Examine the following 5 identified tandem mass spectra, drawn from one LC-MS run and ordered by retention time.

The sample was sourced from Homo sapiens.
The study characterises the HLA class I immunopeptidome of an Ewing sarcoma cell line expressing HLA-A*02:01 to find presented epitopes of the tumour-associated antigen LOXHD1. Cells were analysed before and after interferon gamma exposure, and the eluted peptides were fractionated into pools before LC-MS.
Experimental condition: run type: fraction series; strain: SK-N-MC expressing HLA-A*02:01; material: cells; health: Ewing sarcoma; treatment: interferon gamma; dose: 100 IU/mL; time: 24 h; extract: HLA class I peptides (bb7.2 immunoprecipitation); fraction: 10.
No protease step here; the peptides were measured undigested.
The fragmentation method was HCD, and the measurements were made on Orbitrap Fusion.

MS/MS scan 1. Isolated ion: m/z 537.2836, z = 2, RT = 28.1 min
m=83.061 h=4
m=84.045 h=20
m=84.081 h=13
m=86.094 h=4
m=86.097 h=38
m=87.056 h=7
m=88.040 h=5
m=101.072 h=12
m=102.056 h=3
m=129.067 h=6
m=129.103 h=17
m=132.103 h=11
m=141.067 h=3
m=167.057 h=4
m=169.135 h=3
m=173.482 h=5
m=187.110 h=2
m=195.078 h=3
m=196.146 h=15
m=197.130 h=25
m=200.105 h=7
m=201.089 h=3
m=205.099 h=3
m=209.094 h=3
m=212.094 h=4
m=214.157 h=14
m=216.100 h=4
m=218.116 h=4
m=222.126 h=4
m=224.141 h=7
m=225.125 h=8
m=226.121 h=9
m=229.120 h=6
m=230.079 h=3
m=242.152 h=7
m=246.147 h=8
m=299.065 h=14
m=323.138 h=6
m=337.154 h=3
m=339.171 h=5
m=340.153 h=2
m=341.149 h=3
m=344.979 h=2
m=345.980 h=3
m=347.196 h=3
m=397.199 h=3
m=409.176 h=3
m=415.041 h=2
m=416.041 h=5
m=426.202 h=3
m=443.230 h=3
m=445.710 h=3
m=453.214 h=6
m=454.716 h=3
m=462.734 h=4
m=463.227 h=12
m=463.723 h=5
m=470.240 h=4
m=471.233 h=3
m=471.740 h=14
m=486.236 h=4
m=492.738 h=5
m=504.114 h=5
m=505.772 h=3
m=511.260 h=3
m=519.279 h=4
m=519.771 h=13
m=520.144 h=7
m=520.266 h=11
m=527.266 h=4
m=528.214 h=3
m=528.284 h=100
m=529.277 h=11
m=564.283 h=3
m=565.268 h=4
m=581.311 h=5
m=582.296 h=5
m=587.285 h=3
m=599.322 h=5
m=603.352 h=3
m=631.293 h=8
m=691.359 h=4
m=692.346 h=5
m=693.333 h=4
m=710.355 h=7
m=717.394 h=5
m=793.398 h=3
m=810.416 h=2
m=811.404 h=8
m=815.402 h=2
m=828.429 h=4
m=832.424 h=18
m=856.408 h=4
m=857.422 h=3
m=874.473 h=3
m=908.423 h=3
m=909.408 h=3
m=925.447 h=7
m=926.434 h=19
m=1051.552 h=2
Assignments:
| m/z | ion |
|---|---|
| 132.103 | y1 +L |
| 246.147 | y2 +N |
| 347.196 | y3 +T |
| 603.352 | y5 +KQ |
| 717.394 | y6 +N |
| 832.424 | y7 +D |
| 242.152 | b2 +QL |
| 599.322 | b5 +DNK |
| 828.429 | b7 +QT |
| 471.740 | b8^2 +N |
| 229.120 | y2-NH3 |
| 815.402 | y7-NH3 |
| 224.141 | b2-H2O |
| 225.125 | b2-NH3 |
| 339.171 | b3-H2O |
| 340.153 | b3-NH3 |
| 453.214 | b4-H2O |
| 581.311 | b5-H2O |
| 582.296 | b5-NH3 |
| 710.355 | b6-NH3 |
| 810.416 | b7-H2O |
| 811.404 | b7-NH3 |
| 925.447 | b8-NH3 |
| 462.734 | b8-H2O^2 |
| 463.227 | b8-NH3^2 |
| 101.072 | a1 |
| 214.157 | a2 |
| 528.284 | precursor-H2O^2 |
| 216.100 | TN internal |
| 230.079 | DN internal |
| 486.236 | DNKQ internal |
| 84.045 | Imm-Q-NH3 |
| 84.081 | Imm-K-NH3 |
| 86.097 | Imm-L/I |
| 87.056 | Imm-N |
| 88.040 | Imm-D |
Matches:
  QLDNKQTNL (confidence 99%)
Mods: none | Order not fixed by the main ion series: Q1-L2

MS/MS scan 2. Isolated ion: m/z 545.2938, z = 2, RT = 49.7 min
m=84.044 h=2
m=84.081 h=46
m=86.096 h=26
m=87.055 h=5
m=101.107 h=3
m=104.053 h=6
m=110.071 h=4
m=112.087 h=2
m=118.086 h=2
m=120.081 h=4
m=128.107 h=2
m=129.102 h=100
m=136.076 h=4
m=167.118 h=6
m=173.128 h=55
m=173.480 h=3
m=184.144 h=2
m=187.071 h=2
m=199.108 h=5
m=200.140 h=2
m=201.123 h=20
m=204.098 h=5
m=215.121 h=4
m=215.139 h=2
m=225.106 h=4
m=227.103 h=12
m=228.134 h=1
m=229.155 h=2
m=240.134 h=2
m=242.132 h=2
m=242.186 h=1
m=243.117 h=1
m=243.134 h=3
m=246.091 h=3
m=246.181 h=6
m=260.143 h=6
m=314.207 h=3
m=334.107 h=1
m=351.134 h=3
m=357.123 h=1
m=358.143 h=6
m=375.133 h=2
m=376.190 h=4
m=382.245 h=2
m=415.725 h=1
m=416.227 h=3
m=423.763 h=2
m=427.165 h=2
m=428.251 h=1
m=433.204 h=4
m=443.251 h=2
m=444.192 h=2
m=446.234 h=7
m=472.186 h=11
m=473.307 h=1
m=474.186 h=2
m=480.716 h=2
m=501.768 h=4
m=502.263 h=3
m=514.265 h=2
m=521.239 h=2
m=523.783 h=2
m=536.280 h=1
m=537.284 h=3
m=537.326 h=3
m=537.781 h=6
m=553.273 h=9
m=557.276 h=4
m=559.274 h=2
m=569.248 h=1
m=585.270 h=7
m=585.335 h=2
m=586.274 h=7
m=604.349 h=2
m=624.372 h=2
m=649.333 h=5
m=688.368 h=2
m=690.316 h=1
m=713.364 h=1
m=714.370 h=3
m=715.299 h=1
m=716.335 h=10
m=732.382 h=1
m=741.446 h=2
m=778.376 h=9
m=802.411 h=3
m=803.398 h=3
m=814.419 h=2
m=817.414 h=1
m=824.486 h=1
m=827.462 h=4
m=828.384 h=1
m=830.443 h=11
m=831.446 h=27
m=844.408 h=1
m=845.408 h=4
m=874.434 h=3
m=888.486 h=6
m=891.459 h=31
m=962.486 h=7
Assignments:
| m/z | ion |
|---|---|
| 118.086 | y1 +V |
| 246.181 | y2 +K |
| 473.307 | y4 +NI |
| 604.349 | y5 +M |
| 830.443 | y7 +PE |
| 415.725 | y7^2 |
| 260.143 | b2 +KM |
| 844.408 | b7 |
| 229.155 | y2-NH3 |
| 242.132 | b2-H2O |
| 243.117 | b2-NH3 |
| 101.107 | a1 |
| 84.044 | Imm-E-H2O |
| 84.081 | Imm-K-NH3 |
| 86.096 | Imm-L/I |
| 87.055 | Imm-N |
| 104.053 | Imm-M |
Matches:
  KMPEMNIKV (confidence 90%)
Mods: none | Order not fixed by the main ion series: K1-M2, P3-E4, N6-I7

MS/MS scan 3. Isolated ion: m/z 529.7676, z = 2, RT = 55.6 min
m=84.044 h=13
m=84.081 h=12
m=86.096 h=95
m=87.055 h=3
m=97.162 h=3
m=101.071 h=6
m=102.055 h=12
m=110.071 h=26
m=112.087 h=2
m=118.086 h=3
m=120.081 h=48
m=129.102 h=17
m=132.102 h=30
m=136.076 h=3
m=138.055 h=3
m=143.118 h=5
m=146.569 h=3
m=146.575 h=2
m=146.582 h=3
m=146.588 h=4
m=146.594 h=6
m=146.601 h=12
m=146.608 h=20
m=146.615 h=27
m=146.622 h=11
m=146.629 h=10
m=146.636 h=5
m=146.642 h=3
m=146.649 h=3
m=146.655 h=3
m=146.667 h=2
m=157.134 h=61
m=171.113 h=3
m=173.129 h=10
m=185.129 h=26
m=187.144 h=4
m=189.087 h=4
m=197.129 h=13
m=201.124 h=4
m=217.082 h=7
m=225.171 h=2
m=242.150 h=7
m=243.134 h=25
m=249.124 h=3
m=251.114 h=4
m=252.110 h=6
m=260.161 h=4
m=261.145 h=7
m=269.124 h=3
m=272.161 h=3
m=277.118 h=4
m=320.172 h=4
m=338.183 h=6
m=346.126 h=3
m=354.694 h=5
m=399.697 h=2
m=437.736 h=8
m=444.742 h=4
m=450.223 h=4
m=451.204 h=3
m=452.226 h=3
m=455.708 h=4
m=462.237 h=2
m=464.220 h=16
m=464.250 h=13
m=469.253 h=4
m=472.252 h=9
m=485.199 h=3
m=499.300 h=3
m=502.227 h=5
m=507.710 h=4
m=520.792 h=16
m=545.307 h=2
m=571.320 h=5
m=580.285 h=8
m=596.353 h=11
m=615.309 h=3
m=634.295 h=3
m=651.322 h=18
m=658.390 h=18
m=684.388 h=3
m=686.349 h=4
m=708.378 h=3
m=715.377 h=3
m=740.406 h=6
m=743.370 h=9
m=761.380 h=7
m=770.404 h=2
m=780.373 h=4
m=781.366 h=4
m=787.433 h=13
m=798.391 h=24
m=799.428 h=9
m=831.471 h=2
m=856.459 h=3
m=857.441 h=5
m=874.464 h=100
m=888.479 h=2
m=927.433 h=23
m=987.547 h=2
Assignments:
| m/z | ion |
|---|---|
| 132.102 | y1 +I |
| 261.145 | y2 +E |
| 201.124 | b2 +SL |
| 338.183 | b3 +H |
| 452.226 | b4 +N |
| 580.285 | b5 +Q |
| 651.322 | b6 +A |
| 798.391 | b7 +F |
| 399.697 | b7^2 |
| 927.433 | b8 +E |
| 464.220 | b8^2 |
| 243.134 | y2-H2O |
| 320.172 | b3-H2O |
| 634.295 | b6-NH3 |
| 780.373 | b7-H2O |
| 781.366 | b7-NH3 |
| 455.708 | b8-NH3^2 |
| 173.129 | a2 |
| 451.204 | HNQA internal |
| 84.044 | Imm-E-H2O |
| 86.096 | Imm-L/I |
| 87.055 | Imm-N |
| 101.071 | Imm-Q |
| 102.055 | Imm-E |
| 110.071 | Imm-H |
| 120.081 | Imm-F |
Matches:
  SLHNQAFEI (confidence 99%)
Mods: none | Order not fixed by the main ion series: S1-L2

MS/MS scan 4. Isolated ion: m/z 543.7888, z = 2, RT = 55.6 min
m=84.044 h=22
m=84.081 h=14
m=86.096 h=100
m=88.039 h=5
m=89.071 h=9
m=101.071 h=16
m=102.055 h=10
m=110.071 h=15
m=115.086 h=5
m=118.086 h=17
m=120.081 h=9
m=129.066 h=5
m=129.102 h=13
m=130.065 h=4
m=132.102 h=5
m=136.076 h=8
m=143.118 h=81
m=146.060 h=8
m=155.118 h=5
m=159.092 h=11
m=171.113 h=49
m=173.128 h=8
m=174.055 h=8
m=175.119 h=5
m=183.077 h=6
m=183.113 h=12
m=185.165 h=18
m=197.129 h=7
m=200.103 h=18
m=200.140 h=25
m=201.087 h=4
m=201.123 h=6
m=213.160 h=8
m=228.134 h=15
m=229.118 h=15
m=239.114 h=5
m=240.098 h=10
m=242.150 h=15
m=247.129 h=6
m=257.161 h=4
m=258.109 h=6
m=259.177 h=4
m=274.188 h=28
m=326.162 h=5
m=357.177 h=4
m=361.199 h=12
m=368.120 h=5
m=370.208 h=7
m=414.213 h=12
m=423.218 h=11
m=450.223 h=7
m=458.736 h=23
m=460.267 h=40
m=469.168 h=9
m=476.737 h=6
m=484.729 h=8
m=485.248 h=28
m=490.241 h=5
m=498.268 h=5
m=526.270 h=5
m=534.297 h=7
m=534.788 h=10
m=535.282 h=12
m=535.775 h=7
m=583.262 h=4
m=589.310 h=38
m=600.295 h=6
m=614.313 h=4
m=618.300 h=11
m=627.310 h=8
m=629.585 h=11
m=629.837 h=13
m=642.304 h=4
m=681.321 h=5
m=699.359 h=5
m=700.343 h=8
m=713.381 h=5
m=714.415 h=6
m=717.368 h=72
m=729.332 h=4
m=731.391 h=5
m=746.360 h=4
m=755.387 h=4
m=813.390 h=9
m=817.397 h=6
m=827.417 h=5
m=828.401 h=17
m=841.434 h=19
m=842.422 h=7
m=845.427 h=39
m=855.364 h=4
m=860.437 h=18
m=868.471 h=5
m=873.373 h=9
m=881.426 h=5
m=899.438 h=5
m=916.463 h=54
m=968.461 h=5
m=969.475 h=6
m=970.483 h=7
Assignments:
| m/z | ion |
|---|---|
| 118.086 | y1 +V |
| 274.188 | y2 +R |
| 460.267 | y3 +W |
| 589.310 | y4 +E |
| 717.368 | y5 +Q |
| 845.427 | y6 +Q |
| 423.218 | y6^2 |
| 916.463 | y7 +A |
| 458.736 | y7^2 |
| 171.113 | b2 +GL |
| 242.150 | b3 +A |
| 370.208 | b4 +Q |
| 498.268 | b5 +Q |
| 627.310 | b6 +E |
| 813.390 | b7 +W |
| 485.248 | b8^2 +R |
| 257.161 | y2-NH3 |
| 699.359 | y5-H2O |
| 700.343 | y5-NH3 |
| 827.417 | y6-H2O |
| 828.401 | y6-NH3 |
| 414.213 | y6-H2O^2 |
| 899.438 | y7-NH3 |
| 450.223 | y7-NH3^2 |
| 476.737 | b8-NH3^2 |
| 143.118 | a2 |
| 534.788 | precursor-H2O^2 |
| 200.103 | AQ internal |
| 240.098 | QE-H2O internal |
| 258.109 | QE internal |
| 84.044 | Imm-E-H2O |
| 86.096 | Imm-L/I |
| 101.071 | Imm-Q |
| 102.055 | Imm-E |
| 159.092 | Imm-W |
Matches:
  GLAQQEWRV (confidence 99%)
Mods: none | Order not fixed by the main ion series: G1-L2
Looks chimeric with: NLEKDLQEV/2 at m/z 544.29, with b2 228.134, y2 247.129, b3 357.177, b5 600.295, b6 713.381, y6 731.391, y7 860.437, b8 970.483

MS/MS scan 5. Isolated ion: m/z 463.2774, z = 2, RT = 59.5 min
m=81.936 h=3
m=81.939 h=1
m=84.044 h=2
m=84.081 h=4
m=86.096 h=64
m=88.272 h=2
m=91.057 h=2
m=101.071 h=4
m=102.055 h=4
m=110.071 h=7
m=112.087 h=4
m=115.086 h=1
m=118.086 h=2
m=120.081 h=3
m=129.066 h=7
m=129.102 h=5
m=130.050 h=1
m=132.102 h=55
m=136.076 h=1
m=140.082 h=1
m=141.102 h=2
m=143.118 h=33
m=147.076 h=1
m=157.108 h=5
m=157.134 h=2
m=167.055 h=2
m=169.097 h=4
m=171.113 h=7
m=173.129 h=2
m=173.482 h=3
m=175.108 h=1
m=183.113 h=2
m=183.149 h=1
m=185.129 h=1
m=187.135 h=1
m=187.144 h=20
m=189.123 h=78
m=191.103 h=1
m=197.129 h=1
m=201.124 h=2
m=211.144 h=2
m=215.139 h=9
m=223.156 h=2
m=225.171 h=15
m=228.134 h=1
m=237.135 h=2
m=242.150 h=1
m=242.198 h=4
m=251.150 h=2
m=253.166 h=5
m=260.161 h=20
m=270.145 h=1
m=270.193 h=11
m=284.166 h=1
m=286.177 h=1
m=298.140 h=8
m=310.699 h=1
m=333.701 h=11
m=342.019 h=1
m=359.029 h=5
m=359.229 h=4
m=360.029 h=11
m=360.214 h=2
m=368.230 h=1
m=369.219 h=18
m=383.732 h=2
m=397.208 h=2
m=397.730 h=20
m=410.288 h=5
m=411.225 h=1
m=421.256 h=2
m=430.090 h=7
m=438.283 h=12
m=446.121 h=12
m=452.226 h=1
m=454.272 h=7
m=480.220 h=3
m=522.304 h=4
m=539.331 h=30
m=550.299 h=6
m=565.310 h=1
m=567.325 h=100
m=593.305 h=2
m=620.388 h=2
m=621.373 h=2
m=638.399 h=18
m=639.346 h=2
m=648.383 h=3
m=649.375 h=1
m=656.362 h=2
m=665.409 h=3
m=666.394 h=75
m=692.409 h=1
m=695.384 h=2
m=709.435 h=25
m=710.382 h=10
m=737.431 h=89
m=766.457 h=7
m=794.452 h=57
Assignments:
| m/z | ion |
|---|---|
| 132.102 | y1 +L |
| 189.123 | y2 +G |
| 260.161 | y3 +A |
| 359.229 | y4 +V |
| 656.362 | y7 +PAE |
| 270.193 | b2 +RL |
| 438.283 | b4 +PA |
| 567.325 | b5 +E |
| 284.166 | b5^2 |
| 666.394 | b6 +V |
| 333.701 | b6^2 |
| 737.431 | b7 +A |
| 369.219 | b7^2 |
| 794.452 | b8 +G |
| 397.730 | b8^2 |
| 171.113 | y2-H2O |
| 242.150 | y3-H2O |
| 253.166 | b2-NH3 |
| 421.256 | b4-NH3 |
| 550.299 | b5-NH3 |
| 648.383 | b6-H2O |
| 360.214 | b7-H2O^2 |
| 242.198 | a2 |
| 410.288 | a4 |
| 539.331 | a5 |
| 638.399 | a6 |
| 709.435 | a7 |
| 766.457 | a8 |
| 454.272 | precursor-H2O^2 |
| 101.071 | AG-CO internal |
| 129.066 | AG internal |
| 141.102 | PA-CO internal |
| 169.097 | PA internal |
| 183.149 | LP-CO internal |
| 211.144 | LP internal |
| 228.134 | VAG internal |
| 298.140 | PAE internal |
| 397.208 | PAEV internal |
| 411.225 | LPAE internal |
| 84.044 | Imm-E-H2O |
| 86.096 | Imm-L/I |
| 102.055 | Imm-E |
| 112.087 | Imm-R-NH3 |
Matches:
  RLPAEVAGL (confidence 99%)
Mods: none | Order not fixed by the main ion series: R1-L2, P3-A4